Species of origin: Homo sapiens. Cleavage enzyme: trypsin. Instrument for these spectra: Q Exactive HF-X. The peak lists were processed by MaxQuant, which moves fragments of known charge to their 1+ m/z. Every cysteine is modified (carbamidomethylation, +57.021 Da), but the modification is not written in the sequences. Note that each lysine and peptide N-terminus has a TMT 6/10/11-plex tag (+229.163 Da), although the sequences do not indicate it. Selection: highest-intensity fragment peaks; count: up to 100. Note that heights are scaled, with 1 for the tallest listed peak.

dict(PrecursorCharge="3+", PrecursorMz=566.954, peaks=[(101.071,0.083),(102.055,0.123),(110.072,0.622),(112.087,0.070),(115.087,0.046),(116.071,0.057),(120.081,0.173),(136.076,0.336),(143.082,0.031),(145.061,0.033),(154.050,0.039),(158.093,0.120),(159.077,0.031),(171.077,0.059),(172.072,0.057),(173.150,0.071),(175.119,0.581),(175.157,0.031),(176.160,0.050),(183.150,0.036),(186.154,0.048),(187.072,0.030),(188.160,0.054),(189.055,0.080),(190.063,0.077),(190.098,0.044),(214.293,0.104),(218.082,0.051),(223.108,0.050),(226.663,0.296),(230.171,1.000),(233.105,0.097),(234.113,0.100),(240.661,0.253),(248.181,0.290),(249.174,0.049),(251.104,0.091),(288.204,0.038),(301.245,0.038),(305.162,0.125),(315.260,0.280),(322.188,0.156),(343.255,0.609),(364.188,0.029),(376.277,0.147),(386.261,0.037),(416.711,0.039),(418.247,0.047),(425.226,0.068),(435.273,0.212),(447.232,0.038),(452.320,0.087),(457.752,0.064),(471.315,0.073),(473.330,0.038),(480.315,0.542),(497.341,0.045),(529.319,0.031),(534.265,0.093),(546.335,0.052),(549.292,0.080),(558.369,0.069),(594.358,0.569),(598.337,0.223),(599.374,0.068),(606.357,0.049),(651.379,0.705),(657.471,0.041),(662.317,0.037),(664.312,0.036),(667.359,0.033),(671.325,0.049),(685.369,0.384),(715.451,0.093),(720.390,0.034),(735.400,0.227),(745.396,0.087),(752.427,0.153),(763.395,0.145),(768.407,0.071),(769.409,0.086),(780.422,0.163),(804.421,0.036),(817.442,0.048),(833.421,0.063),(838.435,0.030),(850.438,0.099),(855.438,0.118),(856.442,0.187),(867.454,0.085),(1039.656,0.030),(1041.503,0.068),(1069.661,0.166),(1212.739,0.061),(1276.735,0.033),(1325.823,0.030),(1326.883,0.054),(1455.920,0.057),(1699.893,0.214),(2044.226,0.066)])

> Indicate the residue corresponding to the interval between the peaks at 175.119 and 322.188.
That is a gap of 147.069, so it matches phenylalanine (F) (residue mass 147.068).

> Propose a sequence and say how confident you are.
IHNGESM[+15.9949]SYLFR (high)

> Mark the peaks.
ion	m/z
immonium E	102.055
immonium H	110.072
immonium R-NH3	112.087
immonium F	120.081
immonium Y	136.076
y1-NH3+	158.093
GE-CO internal	159.077
NG internal	172.072
y1+	175.119
GE internal	187.072
SY-CO internal	223.108
tag ion	230.171
b2++	240.661
SY internal	251.104
y2-NH3+	305.162
a1+	315.260
y2+	322.188
b1+	343.255
SYL internal	364.188
y3-NH3+	418.247
b6-H2O++	425.226
y3+	435.273
a2+	452.320
b2+	480.315
b3+	594.358
y4+	598.337
b4+	651.379
y5-H2O+	667.359
y5+	685.369
a5+	752.427
b5-NH3+	763.395
y6-CH4SO+	768.407
b5+	780.422
y7-CH4SO+	855.438
b6+	867.454
y9-CH4SO+	1041.503

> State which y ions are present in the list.
y1, y2, y3, y4 and y5.

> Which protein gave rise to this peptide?
Phosphoribosyl pyrophosphate synthase-associated protein 2 (PRPSAP2, O60256), residues 352 to 363.

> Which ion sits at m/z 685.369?
Ion y5+ is the peak at m/z 685.369: the last 5 residues (SYLFR), charge 1+.

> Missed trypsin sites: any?
Missed cleavages: none.